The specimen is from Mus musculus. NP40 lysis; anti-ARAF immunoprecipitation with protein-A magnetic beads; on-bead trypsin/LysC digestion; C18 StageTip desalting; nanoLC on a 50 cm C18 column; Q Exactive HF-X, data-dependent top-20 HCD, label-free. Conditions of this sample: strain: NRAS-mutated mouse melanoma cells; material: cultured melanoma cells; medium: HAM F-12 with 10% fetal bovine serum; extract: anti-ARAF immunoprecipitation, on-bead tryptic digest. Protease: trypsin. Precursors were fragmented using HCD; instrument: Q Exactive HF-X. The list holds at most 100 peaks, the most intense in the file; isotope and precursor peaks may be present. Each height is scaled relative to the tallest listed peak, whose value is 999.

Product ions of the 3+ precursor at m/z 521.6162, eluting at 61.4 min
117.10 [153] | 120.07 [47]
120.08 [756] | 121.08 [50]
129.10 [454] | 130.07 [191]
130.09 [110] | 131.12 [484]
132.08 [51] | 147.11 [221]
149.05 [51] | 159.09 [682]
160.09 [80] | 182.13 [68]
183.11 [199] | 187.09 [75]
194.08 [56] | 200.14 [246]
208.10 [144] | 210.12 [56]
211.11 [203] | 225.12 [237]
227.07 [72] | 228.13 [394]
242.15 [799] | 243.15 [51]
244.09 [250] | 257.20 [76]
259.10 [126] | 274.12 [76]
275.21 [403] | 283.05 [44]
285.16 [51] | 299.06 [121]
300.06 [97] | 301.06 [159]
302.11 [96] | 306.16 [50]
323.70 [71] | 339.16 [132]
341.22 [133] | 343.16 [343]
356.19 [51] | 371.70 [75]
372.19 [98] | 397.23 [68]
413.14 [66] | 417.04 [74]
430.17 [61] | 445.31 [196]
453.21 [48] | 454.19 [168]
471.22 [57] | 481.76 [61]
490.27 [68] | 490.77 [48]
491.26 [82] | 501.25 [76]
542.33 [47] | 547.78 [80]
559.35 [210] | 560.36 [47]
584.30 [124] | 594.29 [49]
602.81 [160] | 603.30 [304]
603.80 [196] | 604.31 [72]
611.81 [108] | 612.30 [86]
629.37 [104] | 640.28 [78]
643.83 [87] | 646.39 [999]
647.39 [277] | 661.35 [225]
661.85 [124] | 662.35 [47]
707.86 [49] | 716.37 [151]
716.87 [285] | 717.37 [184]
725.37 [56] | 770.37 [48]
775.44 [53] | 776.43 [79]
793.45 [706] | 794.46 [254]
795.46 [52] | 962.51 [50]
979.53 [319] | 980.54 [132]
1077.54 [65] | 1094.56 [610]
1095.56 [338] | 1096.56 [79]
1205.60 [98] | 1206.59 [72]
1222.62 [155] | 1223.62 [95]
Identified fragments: 147.11 [y1], 275.21 [y2], 445.31 [y4], 559.35 [y5], 646.39 [y6], 323.70 [y6^2], 793.45 [y7], 397.23 [y7^2], 979.53 [y8], 490.27 [y8^2], 1094.56 [y9], 547.78 [y9^2], 1222.62 [y10], 611.81 [y10^2], 661.35 [y11^2], 725.37 [y12^2], 242.15 [b2], 341.22 [b3], 584.30 [b5], 129.10 [y1-H2O], 130.09 [y1-NH3], 257.20 [y2-H2O], 542.33 [y5-NH3], 775.44 [y7-H2O], 776.43 [y7-NH3], 962.51 [y8-NH3], 481.76 [y8-NH3^2], 1077.54 [y9-NH3], 1205.60 [y10-NH3], 602.81 [y10-H2O^2], 603.30 [y10-NH3^2], 716.37 [y12-H2O^2], 716.87 [y12-NH3^2], 225.12 [b2-NH3], 200.14 [int QV-CO], 228.13 [int QV], 244.09 [int QD], 259.10 [int SNG], 274.12 [int DW-CO], 285.16 [int NGI], 302.11 [int DW], 343.16 [int VQD], 356.19 [int QVQ], 372.19 [int SNGI], 430.17 [int QDW], 471.22 [int QVQD], 120.08 [imm(F)], 159.09 [imm(W)], 121.08 [imm(F) isotope], 160.09 [imm(W) isotope], 243.15 [b2 isotope], 490.77 [y8^2 isotope], 560.36 [y5 isotope], 603.80 [y10-NH3^2 isotope], 604.31 [y10-NH3^2 2nd isotope], 647.39 [y6 isotope], 661.85 [y11^2 isotope], 662.35 [y11^2 2nd isotope], 717.37 [y12-NH3^2 isotope], 794.46 [y7 isotope], 795.46 [y7 2nd isotope], 980.54 [y8 isotope], 1095.56 [y9 isotope], 1096.56 [y9 2nd isotope], 1223.62 [y10 isotope]
Putative peptide: IQVQDWFSNGIKK
ID confidence: 99%
Mods: none; Chemical formula: C72H111N19O20; Monoisotopic mass: 1561.8253 Da; Precursor error: +1.0 ppm; Explained intensity: 78%; Bond coverage: 11 of 12; Protein: E3 ubiquitin-protein ligase MYCBP2 (Mycbp2, Q7TPH6); Position in protein: 335-347; Order taken from the database: G10-I11